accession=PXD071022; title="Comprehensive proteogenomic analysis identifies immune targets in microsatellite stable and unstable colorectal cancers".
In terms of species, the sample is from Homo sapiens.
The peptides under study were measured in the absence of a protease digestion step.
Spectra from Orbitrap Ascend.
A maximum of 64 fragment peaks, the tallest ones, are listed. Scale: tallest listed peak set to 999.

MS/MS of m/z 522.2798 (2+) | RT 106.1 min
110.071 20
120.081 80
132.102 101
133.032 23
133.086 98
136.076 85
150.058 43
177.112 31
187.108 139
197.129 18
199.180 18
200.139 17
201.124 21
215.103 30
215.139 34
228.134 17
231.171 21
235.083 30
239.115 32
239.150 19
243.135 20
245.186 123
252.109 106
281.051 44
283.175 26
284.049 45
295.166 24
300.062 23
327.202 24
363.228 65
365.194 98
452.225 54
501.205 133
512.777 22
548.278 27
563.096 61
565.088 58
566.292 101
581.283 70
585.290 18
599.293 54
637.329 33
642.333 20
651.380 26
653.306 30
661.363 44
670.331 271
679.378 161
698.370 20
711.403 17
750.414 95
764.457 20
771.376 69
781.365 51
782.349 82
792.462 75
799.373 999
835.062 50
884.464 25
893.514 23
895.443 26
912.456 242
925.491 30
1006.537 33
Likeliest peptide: NHLSFAELL (99%)
Molecular formula: C48H74N12O14 | Bond coverage: 7 of 8 | Species: Homo sapiens | Stretches of unproven order: N1-H2
Identified fragments: 799.373 is b7, 670.331 is b6, 912.456 is b8, 245.186 is y2, 252.109 is b2, 132.102 is y1, 365.194 is b3, 782.349 is b7-NH3, 120.081 is immonium F, 581.283 is b5-H2O, 771.376 is a7, 599.293 is b5, 452.225 is b4, 781.365 is b7-H2O, 215.139 is internal-EL-CO, 235.083 is b2-NH3, 653.306 is b6-NH3, 884.464 is a8, 201.124 is internal-LS, 110.071 is immonium H, 243.135 is internal-EL, 642.333 is a6